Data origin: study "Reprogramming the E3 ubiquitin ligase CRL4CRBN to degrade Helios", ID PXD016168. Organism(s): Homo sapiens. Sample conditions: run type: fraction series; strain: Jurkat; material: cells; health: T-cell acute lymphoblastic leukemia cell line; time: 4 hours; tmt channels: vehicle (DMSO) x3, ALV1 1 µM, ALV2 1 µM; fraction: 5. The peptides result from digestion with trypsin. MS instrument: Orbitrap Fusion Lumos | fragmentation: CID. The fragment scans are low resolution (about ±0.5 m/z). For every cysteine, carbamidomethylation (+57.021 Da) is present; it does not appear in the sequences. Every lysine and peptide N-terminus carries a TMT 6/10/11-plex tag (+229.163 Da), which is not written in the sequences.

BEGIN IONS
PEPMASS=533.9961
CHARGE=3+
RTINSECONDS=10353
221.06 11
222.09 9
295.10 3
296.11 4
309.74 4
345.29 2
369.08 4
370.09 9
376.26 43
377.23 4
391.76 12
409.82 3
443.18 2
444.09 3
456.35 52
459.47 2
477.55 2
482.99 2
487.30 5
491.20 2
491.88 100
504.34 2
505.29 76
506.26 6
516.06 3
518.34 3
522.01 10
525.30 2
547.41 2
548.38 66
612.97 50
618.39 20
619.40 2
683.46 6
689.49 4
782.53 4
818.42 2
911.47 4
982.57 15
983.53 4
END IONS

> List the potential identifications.
GPLSVVEAIEK, probability 99%

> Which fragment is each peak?
491.88 b8++; 505.29 y2; 548.38 b9++; 456.35 b7++; 612.97 b10++; 376.26 y1; 618.39 y3; 982.57 b8; 391.76 b6++; 683.46 b5; 506.26 y2 iso1; 487.30 y2-H2O; 689.49 y4; 782.53 b6; 983.53 b8 iso1; 911.47 b7; 377.23 y1 iso1; 309.74 y3++; 409.82 y5++; 345.29 y4++; 619.40 y3 iso1; 818.42 y5

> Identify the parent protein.
Microtubule-actin cross-linking factor 1, isoforms 1/2/3/4/5 (MACF1, Q9UPN3), residues 1635 to 1645.